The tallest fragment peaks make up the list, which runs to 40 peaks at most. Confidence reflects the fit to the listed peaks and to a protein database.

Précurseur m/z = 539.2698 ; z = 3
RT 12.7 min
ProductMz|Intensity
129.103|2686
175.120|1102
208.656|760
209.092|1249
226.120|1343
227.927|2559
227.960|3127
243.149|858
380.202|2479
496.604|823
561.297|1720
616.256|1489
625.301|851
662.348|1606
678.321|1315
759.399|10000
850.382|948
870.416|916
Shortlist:
  NKEEDLQPTKEER, 0.99
Mods: none | Molecular formula: C66H110N20O27 | Precursor mass error: +1.6 ppm | Neutral mass: 1614.788 Da
Fragment assignments: 175.120 -> y1 +R; 561.297 -> y4 +KEE; 662.348 -> y5 +T; 759.399 -> y6 +P; 380.202 -> y6(2+); 243.149 -> b2 +NK; 616.256 -> b5 +EED; 870.416 -> y7-NH3; 678.321 -> y11-H2O(2+); 226.120 -> b2-NH3

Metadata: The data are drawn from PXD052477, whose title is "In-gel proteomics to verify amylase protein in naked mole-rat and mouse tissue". Species listed for the study: Mus musculus and Heterocephalus glaber. Conditions of this sample: extract: in-gel tryptic digest. The peptides result from digestion with trypsin. Spectra were acquired by HCD fragmentation; the instrument was Orbitrap Exploris 480.